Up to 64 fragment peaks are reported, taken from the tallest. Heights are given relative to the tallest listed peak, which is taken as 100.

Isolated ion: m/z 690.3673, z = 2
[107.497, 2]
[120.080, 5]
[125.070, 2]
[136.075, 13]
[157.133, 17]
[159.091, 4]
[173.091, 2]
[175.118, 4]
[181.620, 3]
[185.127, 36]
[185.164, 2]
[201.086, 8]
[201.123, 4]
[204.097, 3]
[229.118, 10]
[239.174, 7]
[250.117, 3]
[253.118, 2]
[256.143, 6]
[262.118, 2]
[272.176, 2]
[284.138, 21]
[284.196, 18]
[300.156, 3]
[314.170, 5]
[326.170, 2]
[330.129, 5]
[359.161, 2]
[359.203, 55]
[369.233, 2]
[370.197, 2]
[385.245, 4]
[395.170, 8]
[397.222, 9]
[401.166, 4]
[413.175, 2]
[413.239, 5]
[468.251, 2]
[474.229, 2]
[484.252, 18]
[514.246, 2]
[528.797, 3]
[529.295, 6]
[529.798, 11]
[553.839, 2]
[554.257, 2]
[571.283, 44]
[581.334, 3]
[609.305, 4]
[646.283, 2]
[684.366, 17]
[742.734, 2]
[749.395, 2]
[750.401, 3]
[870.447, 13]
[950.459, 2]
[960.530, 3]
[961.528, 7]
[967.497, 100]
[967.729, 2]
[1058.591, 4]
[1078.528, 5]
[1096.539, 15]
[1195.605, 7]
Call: ALVEPWLPDPSR
Probability correct: 99%
Mods: none | Molecular formula: C64H98N16O18 | Calculated mass: 1378.7245 Da | Mass error: -3.2 ppm | Bonds covered: 9 of 11 | Observed mass: 1378.720 Da | Termini: one end was not made by the enzyme
Fragment matches:
[107.497, 2] "none"
[120.080, 5] "none"
[125.070, 2] "none"
[136.075, 13] "none"
[157.133, 17] "a2"
[159.091, 4] "imm(W)"
[173.091, 2] "none"
[175.118, 4] "y1"
[181.620, 3] "none"
[185.127, 36] "b2"
[185.164, 2] "none"
[201.086, 8] "none"
[201.123, 4] "int(VE-CO)"
[204.097, 3] "none"
[229.118, 10] "int(VE)"
[239.174, 7] "none"
[250.117, 3] "none"
[253.118, 2] "none"
[256.143, 6] "int(PW-CO)"
[262.118, 2] "none"
[272.176, 2] "none"
[284.138, 21] "int(PW)"
[284.196, 18] "b3"
[300.156, 3] "none"
[314.170, 5] "none"
[326.170, 2] "int(VEP)"
[330.129, 5] "none"
[359.161, 2] "none"
[359.203, 55] "y3"
[369.233, 2] "none"
[370.197, 2] "none"
[385.245, 4] "a4"
[395.170, 8] "none"
[397.222, 9] "int(PWL)"
[401.166, 4] "none"
[413.175, 2] "none"
[413.239, 5] "b4"
[468.251, 2] "none"
[474.229, 2] "y4"
[484.252, 18] "y8^2"
[514.246, 2] "none"
[528.797, 3] "none"
[529.295, 6] "none"
[529.798, 11] "none"
[553.839, 2] "none"
[554.257, 2] "y5-NH3"
[571.283, 44] "y5"
[581.334, 3] "none"
[609.305, 4] "int(PWLPD)"
[646.283, 2] "none"
[684.366, 17] "y6"
[742.734, 2] "none"
[749.395, 2] "none"
[750.401, 3] "none"
[870.447, 13] "y7"
[950.459, 2] "none"
[960.530, 3] "none"
[961.528, 7] "none"
[967.497, 100] "y8"
[967.729, 2] "none"
[1058.591, 4] "none"
[1078.528, 5] "y9-H2O"
[1096.539, 15] "y9"
[1195.605, 7] "y10"

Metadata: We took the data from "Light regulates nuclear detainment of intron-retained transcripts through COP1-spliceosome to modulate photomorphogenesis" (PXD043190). The sample originates from Arabidopsis thaliana. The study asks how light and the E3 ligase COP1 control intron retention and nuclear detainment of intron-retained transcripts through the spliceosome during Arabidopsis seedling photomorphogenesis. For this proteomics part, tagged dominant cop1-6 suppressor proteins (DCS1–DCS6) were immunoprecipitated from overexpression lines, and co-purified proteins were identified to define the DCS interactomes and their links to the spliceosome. Experimental condition: genotype: DCS1 overexpression (YFP tag); treatment: immunoprecipitation bait DCS1 (YFP tag). Digestion: trypsin. Instrument = Orbitrap Fusion; fragmentation = HCD.